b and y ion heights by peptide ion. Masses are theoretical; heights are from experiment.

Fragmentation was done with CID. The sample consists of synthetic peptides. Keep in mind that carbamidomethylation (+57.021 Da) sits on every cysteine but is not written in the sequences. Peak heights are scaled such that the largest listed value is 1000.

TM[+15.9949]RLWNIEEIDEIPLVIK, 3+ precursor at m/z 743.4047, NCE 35
259.641 [10] b4++
260.197 [90] y2+
341.747 [20] y6++
359.265 [50] y3+
405.191 [40] b3+
406.268 [10] y7++
463.781 [30] y8++
466.245 [110] b7++
472.349 [40] y4+
518.276 [70] b4+
520.324 [30] y9++
530.766 [180] b8++
569.402 [910] y5+
584.845 [90] y10++
595.287 [540] b9++
649.366 [80] y11++
651.829 [670] b10++
682.486 [410] y6+
704.355 [110] b5+
705.908 [160] y12++
709.343 [410] b11++
762.930 [40] y13++
773.864 [420] b12++
811.529 [460] y7+
818.398 [110] b6+
830.406 [700] b13++
855.969 [80] y14++
878.932 [90] b14++
912.511 [50] y15++
926.556 [1000] y8+
931.482 [160] b7+
935.474 [140] b15++
985.009 [480] b16++
990.562 [50] y16++
1039.640 [270] y9+
1041.551 [320] b17++
1060.524 [130] b8+
1168.682 [130] y10+
1189.567 [130] b9+
1297.725 [70] y11+
1302.651 [20] b10+
1659.805 [10] b13+

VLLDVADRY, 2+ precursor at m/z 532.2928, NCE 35
182.081 [60] y1+
213.160 [370] b2+
312.161 [20] y5++
326.244 [120] b3+
338.182 [60] y2+
426.217 [200] y7++
441.271 [330] b4+
453.209 [190] y3+
482.759 [170] y8++
524.246 [630] y4+
540.339 [110] b5+
611.376 [120] b6+
623.315 [210] y5+
726.403 [60] b7+
738.342 [450] y6+
851.426 [1000] y7+
882.504 [240] b8+
964.510 [40] y8+

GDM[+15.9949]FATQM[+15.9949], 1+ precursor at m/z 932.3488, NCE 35
294.112 [79] y2+
395.159 [360] y3+
466.197 [146] y4+
467.159 [22] b4+
538.197 [281] b5+
613.265 [202] y5+
639.244 [427] b6+
760.300 [135] y6+
767.303 [1000] b7+
875.327 [34] y7+

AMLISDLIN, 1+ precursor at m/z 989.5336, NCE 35
429.253 [30] b4+
516.285 [20] b5+
631.312 [90] b6+
744.396 [550] b7+
857.480 [1000] b8+

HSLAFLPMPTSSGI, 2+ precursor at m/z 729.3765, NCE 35
363.187 [20] y4+
383.716 [10] b7++
409.219 [20] b4+
548.286 [20] b10++
556.288 [320] b5+
561.288 [430] y6+
591.802 [20] b11++
635.318 [50] b12++
663.829 [120] b13++
669.372 [1000] b6+
692.328 [50] y7+
766.425 [20] b7+
789.381 [910] y8+
897.465 [540] b8+
902.465 [400] y9+
1049.534 [40] y10+
1095.566 [40] b10+
1120.571 [20] y11+
1182.598 [30] b11+
1269.630 [10] b12+
1326.651 [20] b13+

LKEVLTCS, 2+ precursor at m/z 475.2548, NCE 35
242.186 [180] b2+
266.081 [540] y2+
292.194 [30] b5++
342.718 [40] b6++
367.128 [950] y3+
371.229 [110] b3+
418.713 [40] y7++
422.733 [260] b7++
470.297 [290] b4+
480.212 [20] y4+
579.281 [60] y5+
583.381 [1000] b5+
684.429 [420] b6+
708.323 [270] y6+
836.418 [30] y7+
844.460 [160] b7+

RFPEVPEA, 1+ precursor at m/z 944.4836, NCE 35
304.177 [50] b2+
316.150 [140] y3+
401.230 [20] b3+
530.272 [830] b4+
629.341 [430] b5+
641.314 [70] y6+
726.393 [90] b6+
788.383 [130] y7+
855.436 [1000] b7+

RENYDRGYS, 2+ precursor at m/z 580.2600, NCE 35
241.622 [30] y4++
269.113 [50] y2+
286.151 [40] b2+
400.194 [60] b3+
417.696 [420] b6++
437.688 [160] y7++
446.207 [70] b7++
482.236 [840] y4+
502.209 [40] y8++
527.739 [390] b8++
563.257 [380] b4+
597.263 [60] y5+
678.284 [1000] b5+
760.326 [30] y6+
874.369 [420] y7+
1003.412 [120] y8+

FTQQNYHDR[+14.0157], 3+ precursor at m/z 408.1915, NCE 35
189.135 [60] y1+
221.114 [310] y3++
249.123 [270] b2+
302.646 [20] y4++
304.162 [20] y2+
359.667 [130] y5++
377.182 [20] b3+
423.696 [100] y6++
441.220 [50] y3+
487.726 [1000] y7++
517.720 [40] b8++
538.249 [720] y8++
604.284 [20] y4+
619.283 [20] b5+
718.327 [20] y5+

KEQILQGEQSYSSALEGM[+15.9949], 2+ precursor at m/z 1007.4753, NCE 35
465.201 [200] y4+
499.287 [200] b4+
536.238 [200] y5+
612.372 [400] b5+
623.271 [200] y6+
696.344 [800] b12++
710.303 [400] y7+
740.430 [400] b6+
896.442 [400] b16++
924.952 [1000] b17++
926.494 [600] b8+
960.398 [200] y9+
1054.553 [400] b9+
1088.456 [400] y10+
1141.585 [200] b10+
1274.521 [600] y12+
1304.648 [800] b11+
1391.680 [400] b12+
1402.579 [400] y13+
1515.663 [200] y14+
1549.749 [400] b14+
1662.833 [600] b15+